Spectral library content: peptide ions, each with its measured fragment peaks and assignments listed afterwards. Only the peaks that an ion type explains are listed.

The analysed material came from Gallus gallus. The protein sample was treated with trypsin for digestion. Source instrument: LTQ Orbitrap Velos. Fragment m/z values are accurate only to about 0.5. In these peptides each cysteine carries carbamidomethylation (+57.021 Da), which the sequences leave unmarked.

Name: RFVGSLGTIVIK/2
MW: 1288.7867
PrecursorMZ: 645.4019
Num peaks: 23
260.36 12 y2
359.45 10 y3
409.95 11 b8++
443.48 13 b4-NH3
466.45 10 b9++
516.08 8 b10++
529.49 6 b5-H2O
660.46 19 b6
689.58 6 a7
717.51 18 b7
718.51 7 b7 iso1
800.55 51 b8-H2O
801.71 17 b8-H2O iso1
818.58 42 b8
819.63 21 b8 iso1
931.65 79 b9
932.66 31 b9 iso1
1002.74 15 a10
1030.70 100 b10
1031.71 39 b10 iso1
1115.83 16 a11 or y11-H2O
1143.83 46 b11
1144.77 25 b11 iso1
Reliability: almost certain

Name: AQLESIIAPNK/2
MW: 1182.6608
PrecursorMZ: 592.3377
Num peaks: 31
183.11 7 b2-NH3
200.07 17 b2
313.24 11 b3
358.30 57 y3
359.35 8 y3 iso1
411.31 6 y4-H2O
425.41 6 b4-NH3
429.33 100 y4
430.32 18 y4 iso1
442.29 8 b4
493.01 10 y9++
529.40 9 b5
542.38 62 y5
543.37 15 y5 iso1
624.43 10 b6-H2O
642.42 18 b6
643.50 5 b6 iso1
655.50 12 y6
737.51 26 b7-H2O
742.57 41 y7
743.60 14 y7 iso1
755.42 34 b7
756.45 12 b7 iso1
808.50 17 b8-H2O
809.57 10 b8-H2O iso1
826.54 34 b8
827.47 14 b8 iso1
871.55 42 y8
872.60 21 y8 iso1
984.65 69 y9
985.63 41 y9 iso1
Reliability: almost certain

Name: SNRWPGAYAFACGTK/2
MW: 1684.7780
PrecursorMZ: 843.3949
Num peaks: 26
358.34 32 b3
465.32 28 y4
518.20 16 y5-H2O
536.25 25 y5
544.30 20 b4
641.43 14 b5
683.26 50 y6
751.28 100 b7-H2O
754.60 33 y7
769.46 34 b7
770.45 15 b7 iso1
932.59 26 b8
933.65 14 b8 iso1
1003.50 48 b9
1004.52 16 b9 iso1
1142.53 74 y11
1143.57 40 y11 iso1
1150.69 25 b10
1221.58 54 b11
1222.76 21 b11 iso1
1328.86 20 y12
1381.65 15 b12
1382.70 16 b12 iso1
1438.64 26 b13
1439.82 14 b13 iso1
1539.57 15 b14
Reliability: almost certain

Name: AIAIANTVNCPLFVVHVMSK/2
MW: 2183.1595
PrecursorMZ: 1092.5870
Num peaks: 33
365.27 9 y3
601.31 32 y5
637.31 8 b7-H2O
700.45 28 y6
737.42 16 b8-NH3
799.48 26 y7
908.63 15 y16++
946.65 27 y8
947.63 13 y8 iso1
965.09 18 y17++
1011.59 16 b10-NH3
1028.58 24 b10
1029.64 12 b10 iso1
1042.69 9 y9-NH3
1156.74 87 y10
1157.69 34 y10 iso1
1316.73 40 y11
1317.75 37 y11 iso1
1413.78 9 y12-NH3
1430.70 100 y12
1431.75 45 y12 iso1
1511.81 14 y13-H2O
1529.78 36 y13
1530.81 19 y13 iso1
1583.90 8 b15
1630.86 26 y14
1631.85 19 y14 iso1
1744.92 11 y15
1746.01 9 y15 iso1
1816.04 18 y16
1816.96 13 y16 iso1
1820.01 20 b17
1821.06 11 b17 iso1
Reliability: almost certain

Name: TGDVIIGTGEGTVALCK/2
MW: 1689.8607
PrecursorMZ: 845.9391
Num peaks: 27
274.25 7 b3
355.30 7 b4-H2O
420.40 10 y3
486.29 25 b5
491.31 14 y4
599.40 28 b6
600.48 9 b6 iso1
739.52 9 b8-H2O
748.60 14 y7
757.34 10 b8
877.76 12 y8
925.59 7 b10-H2O
934.60 32 y9
935.55 15 y9 iso1
1017.50 6 y10-H2O
1035.72 12 y10
1074.67 10 y11-H2O
1092.65 100 y11
1093.62 52 y11 iso1
1182.78 7 b13-H2O
1187.73 16 y12-H2O
1188.66 9 y12-H2O iso1
1200.78 12 b13
1201.96 7 b13 iso1
1205.77 29 y12
1271.76 13 b14
1300.81 7 y13-H2O
Reliability: almost certain